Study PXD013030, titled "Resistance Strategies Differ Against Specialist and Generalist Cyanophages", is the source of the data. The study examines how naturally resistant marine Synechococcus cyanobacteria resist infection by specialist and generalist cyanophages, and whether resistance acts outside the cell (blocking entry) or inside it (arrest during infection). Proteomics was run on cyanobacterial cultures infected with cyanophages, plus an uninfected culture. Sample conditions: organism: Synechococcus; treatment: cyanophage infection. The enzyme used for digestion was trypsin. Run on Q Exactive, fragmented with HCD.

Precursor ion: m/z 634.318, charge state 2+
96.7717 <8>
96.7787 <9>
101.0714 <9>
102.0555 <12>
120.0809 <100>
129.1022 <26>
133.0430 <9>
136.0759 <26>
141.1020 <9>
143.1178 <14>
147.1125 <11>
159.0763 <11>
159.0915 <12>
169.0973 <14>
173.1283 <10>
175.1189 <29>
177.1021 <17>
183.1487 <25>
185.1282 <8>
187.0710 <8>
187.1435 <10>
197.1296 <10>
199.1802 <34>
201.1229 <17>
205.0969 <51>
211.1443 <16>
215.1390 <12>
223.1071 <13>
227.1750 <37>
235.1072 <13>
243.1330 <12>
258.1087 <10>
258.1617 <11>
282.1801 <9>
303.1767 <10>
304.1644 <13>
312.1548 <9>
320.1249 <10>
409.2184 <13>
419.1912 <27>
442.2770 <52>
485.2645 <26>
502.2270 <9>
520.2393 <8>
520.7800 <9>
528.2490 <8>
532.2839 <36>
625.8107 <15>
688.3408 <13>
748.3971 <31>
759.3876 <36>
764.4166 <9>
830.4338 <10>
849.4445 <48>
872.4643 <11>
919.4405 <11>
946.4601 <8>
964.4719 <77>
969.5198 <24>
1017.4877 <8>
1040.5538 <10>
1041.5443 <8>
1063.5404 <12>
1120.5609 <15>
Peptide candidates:
  FGVDTLPEFSR, probability 99%
Modified residues: none; Molecular formula: C58H86N14O18; Monoisotopic mass: 1266.6245 Da; Bond coverage: 7 of 10; Precursor neutral mass: 1266.621 Da
Fragment ions: 175.1189 y1 +R; 409.2184 y3 +FS; 748.3971 y6 +LPE; 849.4445 y7 +T; 964.4719 y8 +D; 1063.5404 y9 +V; 1120.5609 y10 +G; 205.0969 b2 +FG; 304.1644 b3 +V; 419.1912 b4 +D; 520.2393 b5 +T; 946.4601 y8-H2O; 502.2270 b5-H2O; 177.1021 a2; 625.8107 precursor-NH3²⁺; 183.1487 int(LP-CO); 187.1435 int(TL-CO); 197.1296 int(TL-H2O); 211.1443 int(LP); 215.1390 int(TL); 235.1072 int(FS); 102.0555 E immonium; 120.0809 F immonium